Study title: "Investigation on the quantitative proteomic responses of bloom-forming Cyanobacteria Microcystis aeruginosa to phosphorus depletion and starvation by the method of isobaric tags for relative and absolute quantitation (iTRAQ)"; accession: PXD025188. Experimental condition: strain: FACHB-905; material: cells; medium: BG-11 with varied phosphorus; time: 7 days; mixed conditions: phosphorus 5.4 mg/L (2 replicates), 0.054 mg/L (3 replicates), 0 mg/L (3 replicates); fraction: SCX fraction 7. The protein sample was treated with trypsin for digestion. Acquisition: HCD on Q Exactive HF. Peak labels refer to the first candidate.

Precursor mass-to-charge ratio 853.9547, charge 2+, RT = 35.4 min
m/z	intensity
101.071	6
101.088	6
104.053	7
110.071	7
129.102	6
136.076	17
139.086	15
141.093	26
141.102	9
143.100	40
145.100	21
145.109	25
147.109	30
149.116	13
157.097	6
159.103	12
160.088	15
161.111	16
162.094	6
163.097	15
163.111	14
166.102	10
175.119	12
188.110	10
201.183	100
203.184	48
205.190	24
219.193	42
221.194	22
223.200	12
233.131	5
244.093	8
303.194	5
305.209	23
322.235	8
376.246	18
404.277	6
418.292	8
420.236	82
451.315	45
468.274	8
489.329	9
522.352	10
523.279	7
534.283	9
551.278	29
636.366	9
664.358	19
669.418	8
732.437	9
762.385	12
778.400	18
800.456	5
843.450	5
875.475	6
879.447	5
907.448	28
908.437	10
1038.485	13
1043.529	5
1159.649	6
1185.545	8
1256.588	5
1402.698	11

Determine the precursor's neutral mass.
1705.895 Da, found by subtracting 1.00728 from the m/z and multiplying the difference by 2.

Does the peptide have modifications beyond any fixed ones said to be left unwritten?
Yes. To report: an iTRAQ 8-plex tag on the N-terminus and an iTRAQ 8-plex tag on K9.

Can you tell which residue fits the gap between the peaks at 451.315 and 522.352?
The separation is 71.037, consistent with alanine (A) at residue mass 71.037.

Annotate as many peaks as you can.
104.053 is immonium M | 305.209 is intact tag | 420.236 is b1 | 451.315 is y1 | 522.352 is y2 | 523.279 is a2 | 551.278 is b2 | 636.366 is a3 | 664.358 is b3 | 669.418 is y3 | 778.400 is b4 | 800.456 is y4 | 879.447 is a5 | 907.448 is b5 | 1038.485 is b6 | 1185.545 is b7 | 1256.588 is b8

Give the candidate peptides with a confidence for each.
[+304.2054]-DMINEMFAK[+304.2054]
Probability correct: 99%

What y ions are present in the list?
y1, y2, y3 and y4.

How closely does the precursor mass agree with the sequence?
Referenced to the computed m/z of 853.9569, the error is -2.6 ppm.